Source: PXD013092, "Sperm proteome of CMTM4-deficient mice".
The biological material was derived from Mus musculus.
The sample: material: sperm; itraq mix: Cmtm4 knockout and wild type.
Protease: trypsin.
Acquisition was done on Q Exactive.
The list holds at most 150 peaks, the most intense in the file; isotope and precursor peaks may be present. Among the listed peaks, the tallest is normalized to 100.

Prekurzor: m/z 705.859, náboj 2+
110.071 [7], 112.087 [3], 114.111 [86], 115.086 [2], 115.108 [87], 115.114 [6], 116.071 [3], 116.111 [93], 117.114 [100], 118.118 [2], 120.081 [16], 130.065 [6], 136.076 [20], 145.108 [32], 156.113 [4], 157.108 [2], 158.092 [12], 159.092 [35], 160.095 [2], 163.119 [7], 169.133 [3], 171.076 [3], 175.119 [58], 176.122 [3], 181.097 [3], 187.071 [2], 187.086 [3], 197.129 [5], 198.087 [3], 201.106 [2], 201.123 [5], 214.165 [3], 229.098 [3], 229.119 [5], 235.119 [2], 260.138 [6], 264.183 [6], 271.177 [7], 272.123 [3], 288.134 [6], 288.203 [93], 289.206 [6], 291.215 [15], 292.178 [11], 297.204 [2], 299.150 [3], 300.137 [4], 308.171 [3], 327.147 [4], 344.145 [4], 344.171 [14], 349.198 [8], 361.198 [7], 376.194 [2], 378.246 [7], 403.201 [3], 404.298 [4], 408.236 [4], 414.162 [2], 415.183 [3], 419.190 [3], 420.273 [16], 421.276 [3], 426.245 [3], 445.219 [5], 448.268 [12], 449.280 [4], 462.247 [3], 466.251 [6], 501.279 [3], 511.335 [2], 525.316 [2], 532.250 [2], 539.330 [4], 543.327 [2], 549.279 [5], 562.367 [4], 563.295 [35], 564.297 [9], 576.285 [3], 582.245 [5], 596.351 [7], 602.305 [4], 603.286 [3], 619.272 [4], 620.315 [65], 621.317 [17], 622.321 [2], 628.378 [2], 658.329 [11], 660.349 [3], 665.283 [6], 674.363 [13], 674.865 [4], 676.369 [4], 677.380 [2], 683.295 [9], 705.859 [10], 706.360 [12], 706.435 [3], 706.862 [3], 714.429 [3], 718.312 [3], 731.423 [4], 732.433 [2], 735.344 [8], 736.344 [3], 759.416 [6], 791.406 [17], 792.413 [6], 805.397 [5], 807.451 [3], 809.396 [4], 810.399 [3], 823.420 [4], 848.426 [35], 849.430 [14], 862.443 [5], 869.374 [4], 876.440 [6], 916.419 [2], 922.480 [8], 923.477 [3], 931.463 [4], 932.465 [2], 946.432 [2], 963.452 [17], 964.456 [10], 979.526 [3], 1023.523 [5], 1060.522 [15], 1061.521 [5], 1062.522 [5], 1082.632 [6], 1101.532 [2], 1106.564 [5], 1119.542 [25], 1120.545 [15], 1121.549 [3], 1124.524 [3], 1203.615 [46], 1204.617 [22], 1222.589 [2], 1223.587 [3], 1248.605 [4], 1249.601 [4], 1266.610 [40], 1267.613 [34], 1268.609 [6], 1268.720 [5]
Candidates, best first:
1) (itraq4)-FGVDLDASTWR, probability 99%
Monoisotopic mass: 1409.7061 Da
Intensity explained: 62%
Bonds covered: 10 of 10
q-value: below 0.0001
Measured neutral mass: 1409.703 Da
Fragment annotation: 175.119 [y1 +R] | 361.198 [y2 +W] | 462.247 [y3 +T] | 549.279 [y4 +S] | 620.315 [y5 +A] | 735.344 [y6 +D] | 848.426 [y7 +L] | 963.452 [y8 +D] | 1062.522 [y9 +V] | 1119.542 [y10 +G] | 292.178 [b1 +(itraq4)-F] | 349.198 [b2 +G] | 448.268 [b3 +V] | 563.295 [b4 +D] | 791.406 [b6 +LD] | 862.443 [b7 +A] | 157.108 [y1-H2O] | 158.092 [y1-NH3] | 344.171 [y2-NH3] | 445.219 [y3-NH3] | 532.250 [y4-NH3] | 602.305 [y5-H2O] | 603.286 [y5-NH3] | 718.312 [y6-NH3] | 946.432 [y8-NH3] | 1101.532 [y10-H2O] | 931.463 [b8-H2O] | 264.183 [a1] | 420.273 [a3] | 705.859 [parent²⁺] | 187.071 [internal DA] | 201.123 [internal DL-CO] | 229.119 [internal DL] | 260.138 [internal TW-CO] | 272.123 [internal GVD] | 288.134 [internal TW] | 344.145 [internal DLD] | 415.183 [internal DLDA] | 112.087 [immonium R-NH3] | 120.081 [immonium F] | 159.092 [immonium W] | 145.108 [tag ion] | 114.111 [reporter ion] | 115.108 [reporter ion] | 115.114 [reporter ion] | 116.111 [reporter ion] | 117.114 [reporter ion] | 118.118 [reporter ion 13C] | 160.095 [immonium W 13C] | 176.122 [y1 13C] | 421.276 [a3 13C] | 564.297 [b4 13C] | 621.317 [y5 13C] | 622.321 [y5 13C2] | 706.360 [parent²⁺ 13C] | 706.862 [parent²⁺ 13C2] | 736.344 [y6 13C] | 792.413 [b6 13C] | 849.430 [y7 13C] | 932.465 [b8-H2O 13C] | 964.456 [y8 13C] | 1120.545 [y10 13C] | 1121.549 [y10 13C2]